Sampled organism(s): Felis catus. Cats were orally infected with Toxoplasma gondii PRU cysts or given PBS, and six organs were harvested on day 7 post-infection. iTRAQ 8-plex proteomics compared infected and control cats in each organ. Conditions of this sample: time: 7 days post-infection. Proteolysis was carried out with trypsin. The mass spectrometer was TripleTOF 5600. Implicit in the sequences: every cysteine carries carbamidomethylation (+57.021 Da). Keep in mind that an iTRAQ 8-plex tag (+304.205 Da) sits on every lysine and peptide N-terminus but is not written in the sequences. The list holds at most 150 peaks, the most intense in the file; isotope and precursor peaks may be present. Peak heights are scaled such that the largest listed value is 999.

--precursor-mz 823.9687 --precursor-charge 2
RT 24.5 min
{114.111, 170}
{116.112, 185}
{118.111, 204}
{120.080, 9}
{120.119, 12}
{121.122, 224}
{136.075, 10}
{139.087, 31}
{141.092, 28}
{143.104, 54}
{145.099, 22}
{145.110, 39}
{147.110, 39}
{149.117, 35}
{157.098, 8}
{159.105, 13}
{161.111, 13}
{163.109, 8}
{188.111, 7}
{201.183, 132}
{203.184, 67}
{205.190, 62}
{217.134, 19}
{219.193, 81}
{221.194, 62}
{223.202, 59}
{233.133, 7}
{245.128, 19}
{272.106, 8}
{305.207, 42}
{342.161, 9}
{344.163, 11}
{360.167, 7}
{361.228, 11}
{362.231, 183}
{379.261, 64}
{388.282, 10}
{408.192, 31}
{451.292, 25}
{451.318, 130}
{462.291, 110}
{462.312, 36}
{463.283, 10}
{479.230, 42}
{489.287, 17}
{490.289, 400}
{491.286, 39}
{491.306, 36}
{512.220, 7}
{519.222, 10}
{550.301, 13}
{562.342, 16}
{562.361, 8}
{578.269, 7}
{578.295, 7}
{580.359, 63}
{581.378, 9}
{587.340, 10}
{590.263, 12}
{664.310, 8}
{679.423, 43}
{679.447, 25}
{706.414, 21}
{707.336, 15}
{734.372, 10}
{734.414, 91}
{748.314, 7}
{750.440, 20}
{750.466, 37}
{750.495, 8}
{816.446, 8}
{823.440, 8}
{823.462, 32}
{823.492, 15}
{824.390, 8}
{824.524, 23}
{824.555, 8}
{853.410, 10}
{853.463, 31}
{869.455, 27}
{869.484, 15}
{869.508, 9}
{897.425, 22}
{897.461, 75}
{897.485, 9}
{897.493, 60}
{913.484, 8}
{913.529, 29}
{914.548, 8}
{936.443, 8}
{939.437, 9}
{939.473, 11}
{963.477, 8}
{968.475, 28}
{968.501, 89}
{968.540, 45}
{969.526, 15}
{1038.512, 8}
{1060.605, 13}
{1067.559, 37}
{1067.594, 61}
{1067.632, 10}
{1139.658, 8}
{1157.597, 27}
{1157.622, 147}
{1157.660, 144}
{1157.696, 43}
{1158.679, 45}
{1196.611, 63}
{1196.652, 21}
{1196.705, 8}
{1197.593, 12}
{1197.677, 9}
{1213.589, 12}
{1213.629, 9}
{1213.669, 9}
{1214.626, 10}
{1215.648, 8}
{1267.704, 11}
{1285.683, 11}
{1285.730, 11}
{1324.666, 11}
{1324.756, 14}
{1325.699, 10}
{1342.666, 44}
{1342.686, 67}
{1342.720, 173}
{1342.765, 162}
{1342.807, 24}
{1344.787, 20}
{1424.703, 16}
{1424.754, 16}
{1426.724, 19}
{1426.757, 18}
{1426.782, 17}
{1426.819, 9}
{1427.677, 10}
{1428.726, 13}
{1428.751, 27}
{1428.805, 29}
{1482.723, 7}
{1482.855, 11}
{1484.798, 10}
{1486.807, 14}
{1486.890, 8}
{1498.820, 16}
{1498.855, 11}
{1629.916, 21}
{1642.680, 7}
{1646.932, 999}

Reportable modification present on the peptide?
No.

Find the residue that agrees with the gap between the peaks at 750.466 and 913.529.
The peaks are 163.063 apart, matching tyrosine (Y) with residue mass 163.063.

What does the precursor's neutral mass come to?
1645.923 Da; that is (m/z − 1.00728) times 2.

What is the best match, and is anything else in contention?
GQPFYAVEK
How sure: 99%
Close rivals: none close

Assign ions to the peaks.
reporter 114.11, reporter 116.11, reporter 118.11, reporter 120.12, reporter 121.12, Imm-Y 136.08, b1 362.23, int. PFY 408.19, y1 451.32, a2 462.29, int. PFYA 479.23, b2 490.29, y2-H2O 562.34, int. PFYAV 578.30, y2 580.36, b3 587.34, y3 679.42, int. PFYAVE 707.34, b4 734.41, y4 750.47, a5 869.48, b5 897.49, y5 913.53, b6 968.50, y6 1060.61, b7 1067.59, y7-H2O 1139.66, y7 1157.66, b8 1196.61, y8-H2O 1267.70, y8 1285.73, prec 1646.93

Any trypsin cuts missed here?
None present.

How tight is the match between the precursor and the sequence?
m/z (calc) = 823.9717; error = -3.7 ppm.

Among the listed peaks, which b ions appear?
b1, b2, b3, b4, b5, b6, b7 and b8.